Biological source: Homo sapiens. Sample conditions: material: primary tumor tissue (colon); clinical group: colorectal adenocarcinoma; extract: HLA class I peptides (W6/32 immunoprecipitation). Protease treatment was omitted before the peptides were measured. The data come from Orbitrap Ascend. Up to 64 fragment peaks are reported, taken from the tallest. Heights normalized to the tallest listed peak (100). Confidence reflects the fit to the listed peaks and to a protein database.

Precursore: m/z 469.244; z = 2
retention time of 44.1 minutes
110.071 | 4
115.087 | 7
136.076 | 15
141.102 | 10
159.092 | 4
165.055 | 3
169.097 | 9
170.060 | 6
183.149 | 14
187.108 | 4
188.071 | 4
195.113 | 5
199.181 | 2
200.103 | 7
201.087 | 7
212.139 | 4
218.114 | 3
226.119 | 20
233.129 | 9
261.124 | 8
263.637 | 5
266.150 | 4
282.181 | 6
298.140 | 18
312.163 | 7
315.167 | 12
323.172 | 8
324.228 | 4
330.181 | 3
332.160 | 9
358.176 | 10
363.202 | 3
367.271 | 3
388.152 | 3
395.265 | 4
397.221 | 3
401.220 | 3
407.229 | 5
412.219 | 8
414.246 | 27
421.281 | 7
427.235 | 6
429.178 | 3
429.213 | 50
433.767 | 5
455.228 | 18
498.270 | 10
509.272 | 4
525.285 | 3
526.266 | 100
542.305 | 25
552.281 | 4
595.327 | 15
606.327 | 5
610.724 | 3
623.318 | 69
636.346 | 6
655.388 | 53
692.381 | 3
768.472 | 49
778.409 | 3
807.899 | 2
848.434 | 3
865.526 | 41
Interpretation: YPAPPPPQA, probability 0.95 / PYAPPPPQA, probability 0.05
These differ by one swap of neighbours.
Matched intensity: 53%
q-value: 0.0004
Protein: MAPK-interacting and spindle-stabilizing protein-like (MAPK1IP1L, Q8NDC0)
Position in protein: 174-182
Organism: Homo sapiens
Precursor neutral mass: 936.473 Da
Residues whose order the peaks leave open: Y1-P2
Peak identities for the first candidate:
ion	m/z
y2 +QA	218.11
y3 +P	315.17
y4 +P	412.22
y5 +P	509.27
y6 +P	606.33
b2 +YP	261.12
b3 +A	332.16
b4 +P	429.21
b5 +P	526.27
b6 +P	623.32
b8 +PQ	848.43
y2-H2O	200.10
y2-NH3	201.09
y3-NH3	298.14
a2	233.13
a4	401.22
a5	498.27
a6	595.33
PA-CO internal	141.10
PA internal	169.10
PP internal	195.11
PQ internal	226.12
PAP internal	266.15
PPQ internal	323.17
PAPP internal	363.20
imm Y	136.08